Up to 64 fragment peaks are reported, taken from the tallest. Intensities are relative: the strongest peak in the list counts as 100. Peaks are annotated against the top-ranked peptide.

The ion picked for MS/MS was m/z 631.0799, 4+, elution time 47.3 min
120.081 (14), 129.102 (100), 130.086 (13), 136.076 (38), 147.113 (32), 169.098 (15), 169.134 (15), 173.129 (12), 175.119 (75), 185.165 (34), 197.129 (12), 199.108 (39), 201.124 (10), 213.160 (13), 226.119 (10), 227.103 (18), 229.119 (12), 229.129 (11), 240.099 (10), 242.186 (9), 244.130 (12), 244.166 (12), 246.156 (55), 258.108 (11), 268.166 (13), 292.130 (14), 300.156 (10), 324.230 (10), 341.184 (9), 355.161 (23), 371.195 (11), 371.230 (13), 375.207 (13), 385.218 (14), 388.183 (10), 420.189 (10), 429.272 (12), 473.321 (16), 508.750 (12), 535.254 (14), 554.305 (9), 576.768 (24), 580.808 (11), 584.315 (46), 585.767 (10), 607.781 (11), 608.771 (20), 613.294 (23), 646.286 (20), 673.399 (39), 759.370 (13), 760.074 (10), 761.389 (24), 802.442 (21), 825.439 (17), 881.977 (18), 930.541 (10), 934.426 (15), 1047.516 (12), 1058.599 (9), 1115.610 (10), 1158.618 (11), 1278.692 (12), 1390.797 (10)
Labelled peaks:
175.119,y1
246.156,y2
473.321,y4
673.399,y6
802.442,y7
930.541,y8
1058.599,y9
1115.610,y10
1278.692,y11
761.389,y13++
825.439,y14++
881.977,y15++
227.103,b2
355.161,b3
646.286,b5
759.370,b6
229.129,y2-NH3
199.108,a2
371.230,internal LKE
420.189,internal QYQ
535.254,internal KENY
136.076,Y immonium
Assignment: PEQYQILKENYGQKEAEKVAR
Confidence in the match: 0.99
Modified residues: none
Elemental formula: C111H177N31O36
Calculated monoisotopic mass: 2520.2973 Da
Precursor error: -2.7 ppm
Intensity explained: 42%
Bond coverage: 15 of 20
Protein match: Farnesyl pyrophosphate synthase (FDPS, P14324)
Location: 346-366
Protein's organism: Homo sapiens
Neutral mass: 2520.290 Da

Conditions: organism=Homo sapiens. Conditions of this sample: clinical group: histologically normal; time: fetal; material: liver; extract: basic reversed-phase peptide fractionation; method: basic reversed-phase fractionation, LTQ Orbitrap Elite; fraction: 16. The experiment used HCD for fragmentation.